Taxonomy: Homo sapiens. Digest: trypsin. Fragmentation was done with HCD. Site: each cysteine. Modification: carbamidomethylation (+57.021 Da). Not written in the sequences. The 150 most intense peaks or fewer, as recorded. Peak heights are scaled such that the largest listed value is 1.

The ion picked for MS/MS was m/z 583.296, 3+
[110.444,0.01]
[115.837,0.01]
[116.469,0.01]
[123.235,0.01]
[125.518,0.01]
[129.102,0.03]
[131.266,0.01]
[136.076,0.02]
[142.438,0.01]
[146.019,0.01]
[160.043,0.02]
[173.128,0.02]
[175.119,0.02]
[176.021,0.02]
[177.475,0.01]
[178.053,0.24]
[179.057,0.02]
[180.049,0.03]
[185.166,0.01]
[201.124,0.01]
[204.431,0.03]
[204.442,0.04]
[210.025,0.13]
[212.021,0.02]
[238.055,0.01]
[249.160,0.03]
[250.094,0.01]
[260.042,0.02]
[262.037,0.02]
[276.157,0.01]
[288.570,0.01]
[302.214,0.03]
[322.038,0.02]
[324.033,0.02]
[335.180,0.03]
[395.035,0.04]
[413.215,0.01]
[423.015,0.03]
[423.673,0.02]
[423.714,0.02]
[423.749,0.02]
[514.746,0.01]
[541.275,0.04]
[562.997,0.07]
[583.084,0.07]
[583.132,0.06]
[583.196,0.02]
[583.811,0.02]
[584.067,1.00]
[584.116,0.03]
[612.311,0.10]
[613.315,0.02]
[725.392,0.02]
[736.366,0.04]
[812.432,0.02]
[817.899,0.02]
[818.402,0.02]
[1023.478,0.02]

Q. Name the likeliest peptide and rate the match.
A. IYKEIECSIAGAHEK (very high, 99%)

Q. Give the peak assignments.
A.
| m/z | ion |
|---|---|
| 612.311 | y6 |
| 541.275 | y5 |
| 736.366 | y13++ |
| 129.102 | y1-H2O |
| 249.160 | a2 |
| 818.402 | y14++ iso1 |
| 725.392 | y7 |
| 613.315 | y6 iso1 |
| 817.899 | y14++ |
| 136.076 | Imm-Y |
| 1023.478 | b8 |
| 812.432 | y8 |
| 276.157 | y2 |
| 413.215 | y3 |